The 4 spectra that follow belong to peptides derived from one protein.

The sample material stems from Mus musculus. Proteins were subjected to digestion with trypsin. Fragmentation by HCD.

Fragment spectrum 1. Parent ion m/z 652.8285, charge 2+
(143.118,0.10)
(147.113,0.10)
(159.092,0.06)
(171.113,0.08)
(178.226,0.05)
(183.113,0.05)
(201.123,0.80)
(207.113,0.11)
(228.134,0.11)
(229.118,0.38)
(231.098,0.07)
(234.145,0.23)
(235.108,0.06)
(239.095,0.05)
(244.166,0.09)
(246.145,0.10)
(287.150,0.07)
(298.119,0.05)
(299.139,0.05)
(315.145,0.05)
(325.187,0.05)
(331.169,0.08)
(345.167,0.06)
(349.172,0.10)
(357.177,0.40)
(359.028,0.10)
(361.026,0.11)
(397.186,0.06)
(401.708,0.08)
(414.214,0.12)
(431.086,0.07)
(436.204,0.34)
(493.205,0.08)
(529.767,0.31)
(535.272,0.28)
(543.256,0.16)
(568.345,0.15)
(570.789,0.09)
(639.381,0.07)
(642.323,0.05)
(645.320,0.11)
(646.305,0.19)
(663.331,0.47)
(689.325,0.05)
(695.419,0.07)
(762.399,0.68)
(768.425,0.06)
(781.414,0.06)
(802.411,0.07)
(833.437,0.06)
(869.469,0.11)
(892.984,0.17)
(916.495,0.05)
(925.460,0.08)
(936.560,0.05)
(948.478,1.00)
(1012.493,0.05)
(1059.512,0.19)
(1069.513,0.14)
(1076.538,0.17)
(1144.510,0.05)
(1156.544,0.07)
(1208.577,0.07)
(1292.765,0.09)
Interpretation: DLQWVQVSDSK [99%]
Peaks accounted for: 948.478 (y8), 201.123 (a2), 762.399 (y7), 663.331 (y6), 357.177 (b3), 229.118 (b2), 436.204 (y4), 529.767 (y9-H2O++), 535.272 (y5), 234.145 (y2), 646.305 (y6-NH3), 1059.512 (y9-NH3), 1076.538 (y9), 543.256 (b4), 414.214 (int QWV), 645.320 (y6-H2O), 228.134 (int VQ), 147.113 (y1), 349.172 (y3), 287.150 (int QW-CO), 159.092 (Imm-W), 642.323 (b5), 315.145 (int QW)
Further peaks fit a co-eluting peptide: VAPEEHPVLLTEAPLNPK [z=3] - 171.113 (b2), 244.166 (y2), 568.345 (y5), 639.381 (y6), 768.425 (y7), 869.469 (y8)

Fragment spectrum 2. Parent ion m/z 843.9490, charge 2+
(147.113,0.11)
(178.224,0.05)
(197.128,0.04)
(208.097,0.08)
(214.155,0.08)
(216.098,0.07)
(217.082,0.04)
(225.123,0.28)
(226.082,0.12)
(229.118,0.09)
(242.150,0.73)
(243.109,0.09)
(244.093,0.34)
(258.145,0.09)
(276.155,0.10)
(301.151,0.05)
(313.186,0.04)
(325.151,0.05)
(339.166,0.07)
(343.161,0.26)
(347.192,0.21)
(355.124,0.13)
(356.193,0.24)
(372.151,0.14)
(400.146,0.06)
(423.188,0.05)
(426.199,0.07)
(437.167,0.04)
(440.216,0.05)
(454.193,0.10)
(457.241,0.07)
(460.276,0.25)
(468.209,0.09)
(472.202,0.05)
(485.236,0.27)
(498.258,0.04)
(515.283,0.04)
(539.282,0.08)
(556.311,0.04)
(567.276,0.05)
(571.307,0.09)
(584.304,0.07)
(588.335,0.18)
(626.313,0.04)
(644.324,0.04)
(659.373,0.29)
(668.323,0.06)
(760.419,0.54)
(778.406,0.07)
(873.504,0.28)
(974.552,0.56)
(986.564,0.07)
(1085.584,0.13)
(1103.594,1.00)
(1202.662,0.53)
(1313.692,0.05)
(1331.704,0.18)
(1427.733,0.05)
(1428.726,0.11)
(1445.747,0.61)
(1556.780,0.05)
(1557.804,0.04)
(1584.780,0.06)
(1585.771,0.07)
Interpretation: LQNEVETLTAQLAEK [99%]
Peaks accounted for: 1103.594 (y10), 242.150 (b2), 1445.747 (y13), 974.552 (y9), 760.419 (y7), 1202.662 (y11), 244.093 (int NE), 659.373 (y6), 873.504 (y8), 225.123 (b2-NH3), 485.236 (b4), 343.161 (int NEV), 460.276 (y4), 356.193 (b3), 347.192 (y3), 1331.704 (y12), 588.335 (y5), 372.151 (int QNE), 1085.584 (y10-H2O), 226.082 (int NE-H2O), 147.113 (y1), 1428.726 (y13-NH3), 276.155 (y2), 571.307 (y5-NH3), 229.118 (int EV), 243.109 (int QN), 258.145 (y2-H2O), 468.209 (b4-NH3), 214.155 (a2), 457.241 (a4), 216.098 (int NE-CO), 778.406 (y14-H2O++), 339.166 (b3-NH3), 584.304 (b5), 1313.692 (y12-H2O), 1427.733 (y13-H2O), 472.202 (int NEVE), 567.276 (b5-NH3), 301.151 (int TAQ), 325.151 (int NEV-H2O), 1556.780 (y14-NH3), 556.311 (a5), 313.186 (int AQL)

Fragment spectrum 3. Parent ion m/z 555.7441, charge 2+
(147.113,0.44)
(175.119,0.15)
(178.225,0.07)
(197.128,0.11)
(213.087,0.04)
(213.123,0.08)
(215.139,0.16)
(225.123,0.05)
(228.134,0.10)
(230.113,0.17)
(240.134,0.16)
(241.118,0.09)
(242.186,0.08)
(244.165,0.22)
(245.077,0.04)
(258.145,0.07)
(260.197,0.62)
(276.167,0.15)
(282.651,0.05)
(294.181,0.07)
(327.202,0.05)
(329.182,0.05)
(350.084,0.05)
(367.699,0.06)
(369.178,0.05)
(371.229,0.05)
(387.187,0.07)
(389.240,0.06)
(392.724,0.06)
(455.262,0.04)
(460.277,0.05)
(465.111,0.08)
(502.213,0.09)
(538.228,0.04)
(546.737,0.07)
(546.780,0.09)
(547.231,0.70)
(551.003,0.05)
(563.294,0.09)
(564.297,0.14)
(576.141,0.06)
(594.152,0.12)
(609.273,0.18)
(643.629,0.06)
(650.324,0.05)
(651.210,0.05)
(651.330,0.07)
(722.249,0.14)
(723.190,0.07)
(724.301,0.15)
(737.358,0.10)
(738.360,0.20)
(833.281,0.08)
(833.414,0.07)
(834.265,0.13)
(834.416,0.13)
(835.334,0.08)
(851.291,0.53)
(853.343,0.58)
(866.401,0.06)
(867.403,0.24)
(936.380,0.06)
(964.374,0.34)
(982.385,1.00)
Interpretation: KEEDC(mmts)AELK [99%]
Peaks accounted for: 982.385 (y8), 547.231 (parent-NH3++), 260.197 (y2), 853.343 (y7), 851.291 (b7), 147.113 (y1), 964.374 (b8), 609.273 (y5), 240.134 (b2-H2O), 724.301 (y6), 722.249 (b6), 834.265 (b7-NH3), 241.118 (b2-NH3), 502.213 (b4), 242.186 (y2-H2O), 465.111 (int EDC(mmts)A), 833.281 (b7-H2O), 835.334 (y7-H2O), 258.145 (b2), 546.737 (parent-H2O++), 387.187 (b3), 389.240 (y3), 936.380 (a8), 371.229 (y3-H2O), 460.277 (y4), 369.178 (b3-H2O), 651.210 (b5), 350.084 (int C(mmts)AE), 245.077 (int ED)
Further peaks fit a co-eluting peptide: EIESSPQYR [z=2] - 175.119 (y1), 563.294 (y4), 650.324 (y5), 737.358 (y6), 866.401 (y7)

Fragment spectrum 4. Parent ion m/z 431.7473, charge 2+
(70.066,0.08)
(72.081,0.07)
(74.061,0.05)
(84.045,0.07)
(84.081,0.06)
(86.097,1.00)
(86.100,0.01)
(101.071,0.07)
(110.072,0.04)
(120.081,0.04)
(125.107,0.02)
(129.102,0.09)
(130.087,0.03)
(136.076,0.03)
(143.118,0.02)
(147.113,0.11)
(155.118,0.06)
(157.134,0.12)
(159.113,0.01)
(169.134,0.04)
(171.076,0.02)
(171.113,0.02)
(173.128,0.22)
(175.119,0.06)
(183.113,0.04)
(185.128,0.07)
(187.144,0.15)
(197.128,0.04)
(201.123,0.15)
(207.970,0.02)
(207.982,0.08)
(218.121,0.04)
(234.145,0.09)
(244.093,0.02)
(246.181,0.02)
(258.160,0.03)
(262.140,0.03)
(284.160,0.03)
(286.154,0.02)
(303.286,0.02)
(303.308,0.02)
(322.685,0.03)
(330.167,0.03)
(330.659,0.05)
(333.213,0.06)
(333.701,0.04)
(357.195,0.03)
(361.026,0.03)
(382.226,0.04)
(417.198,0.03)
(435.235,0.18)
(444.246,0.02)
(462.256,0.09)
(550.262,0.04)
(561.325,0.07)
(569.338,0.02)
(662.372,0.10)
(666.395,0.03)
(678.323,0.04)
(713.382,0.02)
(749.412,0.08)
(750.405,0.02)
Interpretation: LSTVEVSK [99%]
Peaks accounted for: 86.097 (Imm-L/I), 173.128 (a2), 201.123 (b2), 147.113 (y1), 662.372 (y6), 462.256 (y4), 129.102 (y1-H2O), 234.145 (y2), 749.412 (y7), 72.081 (Imm-V), 561.325 (y5), 84.045 (Imm-E-H2O), 333.213 (y3), 84.081 (Imm-K-NH3), 74.061 (Imm-T), 183.113 (b2-H2O), 284.160 (b3-H2O), 322.685 (y6-H2O++), 330.167 (int TVE), 130.087 (y1-NH3), 417.198 (int STVE), 444.246 (y4-H2O)

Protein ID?
Kinesin-like protein KIF20B (Kif20b, Q80WE4).